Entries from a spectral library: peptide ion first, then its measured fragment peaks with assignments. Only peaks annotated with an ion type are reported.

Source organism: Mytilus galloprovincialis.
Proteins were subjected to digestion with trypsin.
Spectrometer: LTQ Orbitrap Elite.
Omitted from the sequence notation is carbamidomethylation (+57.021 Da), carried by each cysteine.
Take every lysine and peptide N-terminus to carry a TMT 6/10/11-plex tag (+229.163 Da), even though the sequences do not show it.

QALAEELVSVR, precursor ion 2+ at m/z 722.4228
mz: 102.054, int: 7 <imm(E)>; mz: 158.092, int: 11 <y1-17>; mz: 159.112, int: 11 <VS-28 internal>; mz: 175.119, int: 48 <y1>
mz: 187.108, int: 8 <VS internal>; mz: 230.170, int: 59 <tag ion>; mz: 259.092, int: 8 <EE internal>; mz: 330.129, int: 11 <AEE internal>
mz: 330.234, int: 24 <a1>; mz: 344.193, int: 7 <y3-17>; mz: 358.228, int: 36 <b1>; mz: 361.220, int: 8 <y3>
mz: 401.271, int: 10 <a2>; mz: 429.265, int: 28 <b2>; mz: 542.350, int: 26 <b3>; mz: 573.371, int: 17 <y5>
mz: 613.387, int: 24 <b4>; mz: 702.415, int: 17 <y6>; mz: 742.430, int: 48 <b5>; mz: 831.457, int: 9 <y7>
mz: 843.479, int: 11 <a6>; mz: 871.471, int: 100 <b6>; mz: 902.494, int: 23 <y8>; mz: 984.556, int: 43 <b7>
mz: 1015.578, int: 27 <y9>; mz: 1086.614, int: 53 <y10>; mz: 1443.841, int: 24 <parent>
How sure: near certain

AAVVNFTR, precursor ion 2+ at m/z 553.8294
mz: 120.081, int: 45 <imm(F)>; mz: 158.092, int: 9 <y1-17>; mz: 175.119, int: 35 <y1>; mz: 230.170, int: 100 <tag ion>
mz: 259.140, int: 14 <y2-17>; mz: 273.212, int: 12 <a1>; mz: 276.167, int: 7 <y2>; mz: 301.207, int: 15 <b1>
mz: 313.187, int: 7 <VVN internal>; mz: 372.244, int: 25 <b2>; mz: 406.209, int: 6 <y3-17>; mz: 471.312, int: 56 <b3>
mz: 570.381, int: 36 <b4>; mz: 684.423, int: 47 <b5>; mz: 803.495, int: 7 <a6>; mz: 806.451, int: 18 <y7>
mz: 831.493, int: 9 <b6>
How sure: near certain

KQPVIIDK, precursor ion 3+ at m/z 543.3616
mz: 230.170, int: 100 <tag ion>; mz: 358.246, int: 7 <b2^2>; mz: 376.275, int: 46 <y1>; mz: 491.302, int: 22 <y2>
mz: 587.426, int: 13 <b1>; mz: 604.385, int: 33 <y3>; mz: 715.486, int: 9 <b2>; mz: 717.471, int: 29 <y4>
mz: 816.539, int: 12 <y5>; mz: 911.610, int: 9 <b4>; mz: 913.590, int: 42 <y6>; mz: 1041.646, int: 7 <y7>
How sure: near certain